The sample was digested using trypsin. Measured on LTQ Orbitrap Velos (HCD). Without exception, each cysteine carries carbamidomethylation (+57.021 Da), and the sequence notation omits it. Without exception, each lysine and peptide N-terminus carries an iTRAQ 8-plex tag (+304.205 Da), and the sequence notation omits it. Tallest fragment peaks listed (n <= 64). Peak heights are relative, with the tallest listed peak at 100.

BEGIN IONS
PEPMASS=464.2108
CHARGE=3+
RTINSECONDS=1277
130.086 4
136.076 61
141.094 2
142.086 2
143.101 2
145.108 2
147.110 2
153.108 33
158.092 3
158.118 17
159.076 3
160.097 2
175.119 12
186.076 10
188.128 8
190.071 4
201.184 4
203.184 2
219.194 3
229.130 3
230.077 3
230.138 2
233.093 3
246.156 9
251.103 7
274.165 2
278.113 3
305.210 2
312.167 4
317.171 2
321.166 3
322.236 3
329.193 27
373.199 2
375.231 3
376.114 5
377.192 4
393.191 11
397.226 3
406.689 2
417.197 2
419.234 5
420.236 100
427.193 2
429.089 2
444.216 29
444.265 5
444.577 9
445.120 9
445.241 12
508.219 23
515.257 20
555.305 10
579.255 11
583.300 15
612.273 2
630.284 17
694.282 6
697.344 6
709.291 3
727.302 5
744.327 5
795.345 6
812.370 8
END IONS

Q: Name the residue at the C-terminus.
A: Arginine, i.e. R.

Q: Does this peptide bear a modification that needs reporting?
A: Yes. Mods: oxidation on M7.

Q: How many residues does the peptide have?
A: Number of residues: 9.

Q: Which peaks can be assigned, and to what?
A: 175.119 (y_1 +R) | 246.156 (y_2 +A) | 393.191 (y_3 +M(ox)) | 508.219 (y_4 +D) | 579.255 (y_5 +A) | 694.282 (y_6 +D) | 420.236 (b_1 +D) | 583.300 (b_2 +Y) | 697.344 (b_3 +N) | 812.370 (b_4 +D) | 158.092 (y_1-NH3) | 229.130 (y_2-NH3) | 329.193 (y_3-CH4SO) | 444.216 (y_4-CH4SO) | 515.257 (y_5-CH4SO) | 630.284 (y_6-CH4SO) | 744.327 (y_7-CH4SO) | 795.345 (b_4-NH3) | 555.305 (a_2) | 230.077 (ND internal) | 278.113 (YN internal) | 136.076 (imm Y) | 305.210 (cleaved tag)

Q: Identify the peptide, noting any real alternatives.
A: DYNDADM(ox)AR
Conf.: 0.99
Not ruled out: nothing close

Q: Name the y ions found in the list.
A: y1, y2, y3, y4, y5 and y6.

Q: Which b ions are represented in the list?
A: b1, b2, b3 and b4.